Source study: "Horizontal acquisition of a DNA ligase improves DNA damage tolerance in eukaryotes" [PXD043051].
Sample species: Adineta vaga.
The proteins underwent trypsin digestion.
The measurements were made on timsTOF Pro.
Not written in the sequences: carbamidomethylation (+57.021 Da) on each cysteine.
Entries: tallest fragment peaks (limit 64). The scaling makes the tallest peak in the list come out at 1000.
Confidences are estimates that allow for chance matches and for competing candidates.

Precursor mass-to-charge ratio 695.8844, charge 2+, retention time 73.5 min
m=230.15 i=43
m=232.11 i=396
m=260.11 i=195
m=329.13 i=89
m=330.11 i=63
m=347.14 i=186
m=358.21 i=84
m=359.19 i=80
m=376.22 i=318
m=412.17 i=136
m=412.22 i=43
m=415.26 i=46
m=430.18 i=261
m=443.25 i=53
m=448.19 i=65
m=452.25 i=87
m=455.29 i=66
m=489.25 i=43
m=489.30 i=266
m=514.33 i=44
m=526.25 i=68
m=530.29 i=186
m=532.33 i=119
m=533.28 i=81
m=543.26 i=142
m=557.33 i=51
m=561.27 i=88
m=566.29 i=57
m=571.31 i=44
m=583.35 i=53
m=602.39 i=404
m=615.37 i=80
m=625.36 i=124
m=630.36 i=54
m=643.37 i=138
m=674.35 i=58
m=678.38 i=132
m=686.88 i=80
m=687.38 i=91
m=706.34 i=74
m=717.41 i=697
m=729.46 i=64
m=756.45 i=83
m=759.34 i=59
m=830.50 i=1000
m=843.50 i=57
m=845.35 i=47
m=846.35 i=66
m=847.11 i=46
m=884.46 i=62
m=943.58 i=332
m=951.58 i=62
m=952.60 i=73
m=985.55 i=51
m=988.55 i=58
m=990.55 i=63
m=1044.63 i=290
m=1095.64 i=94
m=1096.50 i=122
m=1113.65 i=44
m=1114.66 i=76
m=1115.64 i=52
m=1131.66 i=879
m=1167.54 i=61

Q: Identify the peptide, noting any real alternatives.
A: CVSTLIDLIQTK [0.99]

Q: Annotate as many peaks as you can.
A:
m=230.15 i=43 [y(2)-H2O]
m=232.11 i=396 [a(2)]
m=260.11 i=195 [b(2)]
m=329.13 i=89 [b(3)-H2O]
m=330.11 i=63 [?]
m=347.14 i=186 [b(3)]
m=358.21 i=84 [y(3)-H2O]
m=359.19 i=80 [y(3)-NH3]
m=376.22 i=318 [y(3)]
m=412.17 i=136 [?]
m=412.22 i=43 [?]
m=415.26 i=46 [?]
m=430.18 i=261 [b(4)-H2O]
m=443.25 i=53 [internal TLID]
m=448.19 i=65 [b(4)]
m=452.25 i=87 [?]
m=455.29 i=66 [internal LIDL]
m=489.25 i=43 [?]
m=489.30 i=266 [y(4)]
m=514.33 i=44 [?]
m=526.25 i=68 [?]
m=530.29 i=186 [?]
m=532.33 i=119 [?]
m=533.28 i=81 [a(5)]
m=543.26 i=142 [b(5)-H2O]
m=557.33 i=51 [y(10)-H2O++]
m=561.27 i=88 [b(5)]
m=566.29 i=57 [?]
m=571.31 i=44 [?]
m=583.35 i=53 [?]
m=602.39 i=404 [y(5)]
m=615.37 i=80 [?]
m=625.36 i=124 [?]
m=630.36 i=54 [?]
m=643.37 i=138 [?]
m=674.35 i=58 [b(6)]
m=678.38 i=132 [?]
m=686.88 i=80 [prec-H2O++]
m=687.38 i=91 [prec-H2O++ M+1]
m=706.34 i=74 [?]
m=717.41 i=697 [y(6)]
m=729.46 i=64 [?]
m=756.45 i=83 [?]
m=759.34 i=59 [?]
m=830.50 i=1000 [y(7)]
m=843.50 i=57 [?]
m=845.35 i=47 [?]
m=846.35 i=66 [?]
m=847.11 i=46 [?]
m=884.46 i=62 [b(8)-H2O]
m=943.58 i=332 [y(8)]
m=951.58 i=62 [?]
m=952.60 i=73 [?]
m=985.55 i=51 [?]
m=988.55 i=58 [?]
m=990.55 i=63 [?]
m=1044.63 i=290 [y(9)]
m=1095.64 i=94 [?]
m=1096.50 i=122 [?]
m=1113.65 i=44 [y(10)-H2O]
m=1114.66 i=76 [?]
m=1115.64 i=52 [?]
m=1131.66 i=879 [y(10)]
m=1167.54 i=61 [?]

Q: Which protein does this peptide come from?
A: AP complex subunit beta (XAT740_LOCUS27647, A0A815BT83, Adineta ricciae), residues 387 to 398; number of other genes with the same peptide: 20.

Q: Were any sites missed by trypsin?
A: Zero missed sites.